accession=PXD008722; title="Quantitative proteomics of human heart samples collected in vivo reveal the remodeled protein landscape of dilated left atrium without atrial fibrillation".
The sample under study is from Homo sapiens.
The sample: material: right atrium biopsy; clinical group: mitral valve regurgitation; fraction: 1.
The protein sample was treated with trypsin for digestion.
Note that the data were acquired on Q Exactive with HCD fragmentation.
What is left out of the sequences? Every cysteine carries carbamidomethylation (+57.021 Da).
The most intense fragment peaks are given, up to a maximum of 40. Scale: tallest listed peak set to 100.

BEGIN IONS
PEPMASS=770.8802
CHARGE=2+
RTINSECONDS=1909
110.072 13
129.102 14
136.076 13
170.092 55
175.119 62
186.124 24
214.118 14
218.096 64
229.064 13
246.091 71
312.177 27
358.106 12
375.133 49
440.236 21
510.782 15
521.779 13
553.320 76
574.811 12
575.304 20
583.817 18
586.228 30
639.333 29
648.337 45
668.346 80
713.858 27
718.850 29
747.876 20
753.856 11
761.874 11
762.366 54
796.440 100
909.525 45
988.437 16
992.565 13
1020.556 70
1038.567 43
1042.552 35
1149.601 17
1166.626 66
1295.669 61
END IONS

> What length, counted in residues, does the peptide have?
It has 12 residues.

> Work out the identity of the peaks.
[(175.119, "y1"), (312.177, "y2"), (440.236, "y3"), (553.320, "y4"), (668.346, "y5"), (796.440, "y6"), (909.525, "y7"), (1038.567, "y8"), (1166.626, "y9"), (583.817, "y9++"), (1295.669, "y10"), (648.337, "y10++"), (713.858, "y11++"), (246.091, "b2"), (375.133, "b3"), (988.437, "b8"), (1020.556, "y8-H2O"), (510.782, "y8-H2O++"), (1149.601, "y9-NH3"), (574.811, "y9-H2O++"), (575.304, "y9-NH3++"), (639.333, "y10-H2O++"), (229.064, "b2-NH3"), (358.106, "b3-NH3"), (218.096, "a2"), (761.874, "prec-H2O++"), (762.366, "prec-NH3++"), (110.072, "imm(H)")]

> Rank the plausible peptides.
NMEQT[Formyl]IKDLQHR (highly likely, 90%)